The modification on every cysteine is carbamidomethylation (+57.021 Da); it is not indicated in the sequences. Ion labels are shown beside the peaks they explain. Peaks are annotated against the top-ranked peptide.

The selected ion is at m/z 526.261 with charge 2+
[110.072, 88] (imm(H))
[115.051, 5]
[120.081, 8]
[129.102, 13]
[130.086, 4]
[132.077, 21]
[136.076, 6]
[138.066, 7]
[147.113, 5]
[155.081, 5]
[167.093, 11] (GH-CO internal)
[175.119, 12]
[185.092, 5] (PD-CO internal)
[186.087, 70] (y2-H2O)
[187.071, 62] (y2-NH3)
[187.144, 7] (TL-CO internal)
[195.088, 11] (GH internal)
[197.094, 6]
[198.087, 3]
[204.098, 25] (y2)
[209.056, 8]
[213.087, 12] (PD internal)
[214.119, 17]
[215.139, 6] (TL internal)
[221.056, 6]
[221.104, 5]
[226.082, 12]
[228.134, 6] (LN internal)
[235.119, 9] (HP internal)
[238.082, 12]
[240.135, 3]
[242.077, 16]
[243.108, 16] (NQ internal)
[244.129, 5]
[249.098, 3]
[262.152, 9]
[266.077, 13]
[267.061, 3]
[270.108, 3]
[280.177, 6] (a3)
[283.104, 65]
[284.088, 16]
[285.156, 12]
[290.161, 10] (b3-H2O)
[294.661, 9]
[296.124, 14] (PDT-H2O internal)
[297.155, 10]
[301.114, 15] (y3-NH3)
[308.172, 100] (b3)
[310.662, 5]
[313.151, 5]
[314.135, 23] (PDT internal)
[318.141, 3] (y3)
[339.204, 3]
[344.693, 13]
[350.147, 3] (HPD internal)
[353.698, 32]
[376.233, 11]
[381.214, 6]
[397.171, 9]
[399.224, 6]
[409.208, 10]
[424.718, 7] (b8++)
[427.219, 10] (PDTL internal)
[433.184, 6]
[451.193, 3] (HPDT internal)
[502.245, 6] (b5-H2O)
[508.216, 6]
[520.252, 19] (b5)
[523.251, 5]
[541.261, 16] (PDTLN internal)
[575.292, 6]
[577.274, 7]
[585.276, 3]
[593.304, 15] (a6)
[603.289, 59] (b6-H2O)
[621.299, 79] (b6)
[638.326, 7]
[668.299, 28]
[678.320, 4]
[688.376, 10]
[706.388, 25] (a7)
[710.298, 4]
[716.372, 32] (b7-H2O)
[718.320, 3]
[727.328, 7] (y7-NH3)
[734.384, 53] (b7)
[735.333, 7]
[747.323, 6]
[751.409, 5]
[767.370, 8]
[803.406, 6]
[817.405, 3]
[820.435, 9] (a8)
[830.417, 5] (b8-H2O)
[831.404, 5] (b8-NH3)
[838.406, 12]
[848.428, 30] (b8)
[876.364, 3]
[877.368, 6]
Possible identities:
* LGHPDTLNQG (confident, 99%)
Calculated mass: 1050.5094 Da | Intensity explained: 61% | Cleavages seen: 5 of 9 | Organism: Homo sapiens | Precursor neutral mass: 1050.507 Da | Peptide ends: one end was not made by the enzyme | Stretches of unproven order: L1-H3, P4-D5, Q9-G10

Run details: Sample origin: Homo sapiens. Experimental condition: material: sputum. Proteins were proteolysed with trypsin. MS/MS acquired on Q Exactive HF.